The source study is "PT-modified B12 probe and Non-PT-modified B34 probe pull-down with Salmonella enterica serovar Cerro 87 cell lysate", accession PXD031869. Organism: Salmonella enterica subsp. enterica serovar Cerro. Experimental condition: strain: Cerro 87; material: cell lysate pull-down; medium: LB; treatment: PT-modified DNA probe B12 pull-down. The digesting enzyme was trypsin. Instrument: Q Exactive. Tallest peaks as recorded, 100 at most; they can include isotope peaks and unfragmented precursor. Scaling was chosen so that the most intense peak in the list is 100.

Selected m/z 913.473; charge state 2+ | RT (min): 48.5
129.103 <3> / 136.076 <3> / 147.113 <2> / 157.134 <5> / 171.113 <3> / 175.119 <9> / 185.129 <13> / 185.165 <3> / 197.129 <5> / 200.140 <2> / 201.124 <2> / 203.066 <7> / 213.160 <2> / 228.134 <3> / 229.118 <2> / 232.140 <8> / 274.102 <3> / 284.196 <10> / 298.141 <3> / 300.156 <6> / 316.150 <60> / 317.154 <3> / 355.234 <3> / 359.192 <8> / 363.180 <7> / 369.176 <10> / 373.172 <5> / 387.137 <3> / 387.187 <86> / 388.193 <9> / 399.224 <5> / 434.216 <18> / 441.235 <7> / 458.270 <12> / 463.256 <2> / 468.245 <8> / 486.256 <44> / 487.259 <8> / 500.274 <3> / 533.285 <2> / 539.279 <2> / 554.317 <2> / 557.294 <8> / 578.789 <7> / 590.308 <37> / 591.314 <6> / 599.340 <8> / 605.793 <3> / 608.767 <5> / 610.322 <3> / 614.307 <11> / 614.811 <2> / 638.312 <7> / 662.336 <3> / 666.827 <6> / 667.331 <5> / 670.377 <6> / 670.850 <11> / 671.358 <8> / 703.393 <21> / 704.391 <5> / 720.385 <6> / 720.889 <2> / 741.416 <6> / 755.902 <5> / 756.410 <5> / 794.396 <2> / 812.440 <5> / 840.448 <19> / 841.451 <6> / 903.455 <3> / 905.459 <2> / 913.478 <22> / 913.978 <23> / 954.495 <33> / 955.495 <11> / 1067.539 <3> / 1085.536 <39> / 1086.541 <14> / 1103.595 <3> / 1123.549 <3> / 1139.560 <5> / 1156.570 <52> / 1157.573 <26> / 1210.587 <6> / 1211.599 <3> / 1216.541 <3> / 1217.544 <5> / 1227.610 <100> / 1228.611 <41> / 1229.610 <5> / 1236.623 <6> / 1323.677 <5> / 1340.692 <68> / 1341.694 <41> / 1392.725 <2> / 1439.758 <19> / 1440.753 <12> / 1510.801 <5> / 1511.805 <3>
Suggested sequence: SDLAVIAAMNHIGVAMGR
P(correct): 0.99
Other contenders: none close
Formula: C77H132N24O23S2 | Share of listed intensity explained: 89% | Bonds covered: 16 of 17 | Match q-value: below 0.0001 | Measured neutral mass: 1824.931 Da | Stretches of unproven order: S1-D2
Marked peaks: internal LA-CO 157.134, internal AV 171.113, y(1) 175.119, internal LA 185.129, internal VI-CO 185.165, internal DL-CO 201.124, b(2) 203.066, internal VI 213.160, internal GVA 228.134, internal DL 229.118, y(2) 232.140, internal LAV 284.196, b(3)-H2O 298.141, internal DLA 300.156, b(3) 316.150, b(3) 13C 317.154, internal AVIA 355.234, a(4) 359.192, y(3) 363.180, b(4)-H2O 369.176, b(4) 387.187, b(4) 13C 388.193, internal DLAV 399.224, y(4) 434.216, b(5)-H2O 468.245, b(5) 486.256, b(5) 13C 487.259, y(5) 533.285, y(11)++ 578.789, y(6) 590.308, y(6) 13C 591.314, b(6) 599.340, y(12)-NH3++ 605.793, y(12)++ 614.307, y(12)++ 13C 614.811, y(13)-NH3++ 662.336, b(7) 670.377, y(13)++ 670.850, y(7) 703.393, y(7) 13C 704.391, y(14)++ 720.385, y(14)++ 13C 720.889, b(8) 741.416, y(15)++ 755.902, y(15)++ 13C 756.410, y(16)++ 812.440, y(8) 840.448, y(8) 13C 841.451, precursor++ 913.478, precursor++ 13C 913.978, y(9) 954.495, y(9) 13C 955.495, y(10) 1085.536, y(10) 13C 1086.541, b(11) 1123.549, y(11) 1156.570, y(11) 13C 1157.573, y(12)-NH3 1210.587, y(12)-NH3 13C 1211.599, y(12) 1227.610, y(12) 13C 1228.611, y(12) 13C2 1229.610, y(13)-NH3 1323.677, y(13) 1340.692, y(13) 13C 1341.694, b(14) 1392.725, y(14) 1439.758, y(14) 13C 1440.753, y(15) 1510.801, y(15) 13C 1511.805